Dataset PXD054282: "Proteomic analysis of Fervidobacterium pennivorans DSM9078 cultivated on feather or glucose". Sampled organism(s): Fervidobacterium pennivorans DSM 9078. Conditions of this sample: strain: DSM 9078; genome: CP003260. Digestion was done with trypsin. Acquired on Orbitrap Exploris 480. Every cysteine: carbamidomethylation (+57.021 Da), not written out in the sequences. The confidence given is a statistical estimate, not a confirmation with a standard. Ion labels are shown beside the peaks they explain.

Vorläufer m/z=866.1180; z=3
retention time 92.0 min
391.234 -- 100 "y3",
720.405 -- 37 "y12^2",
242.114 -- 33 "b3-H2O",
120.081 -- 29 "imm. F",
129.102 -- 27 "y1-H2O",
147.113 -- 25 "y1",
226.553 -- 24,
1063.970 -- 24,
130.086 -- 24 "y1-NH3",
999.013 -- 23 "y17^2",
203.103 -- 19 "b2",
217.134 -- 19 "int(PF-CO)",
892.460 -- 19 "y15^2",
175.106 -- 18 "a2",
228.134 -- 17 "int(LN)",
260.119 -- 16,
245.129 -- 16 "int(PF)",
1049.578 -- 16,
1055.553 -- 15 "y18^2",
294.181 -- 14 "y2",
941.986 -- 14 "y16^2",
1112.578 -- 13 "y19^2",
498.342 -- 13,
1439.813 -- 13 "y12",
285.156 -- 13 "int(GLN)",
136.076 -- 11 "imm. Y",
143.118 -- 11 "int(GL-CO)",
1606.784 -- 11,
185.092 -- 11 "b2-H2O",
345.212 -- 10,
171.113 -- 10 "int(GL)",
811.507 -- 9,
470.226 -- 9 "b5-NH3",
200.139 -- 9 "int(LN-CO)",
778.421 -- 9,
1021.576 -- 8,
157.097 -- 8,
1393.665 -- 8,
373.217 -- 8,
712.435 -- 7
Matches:
1. TTGLNLNVNDDPFYRGTLTIPFK	high
PTMs: none
Theoretical neutral mass: 2595.3333 Da
Mass error: -0.4 ppm
Intensity explained: 76%
Protein: Carbohydrate ABC transporter membrane protein 2, CUT1 family (Ferpe_0195, H9UA03)
Order not shown by the fragments: G3-L4, N9-D11, P12-I20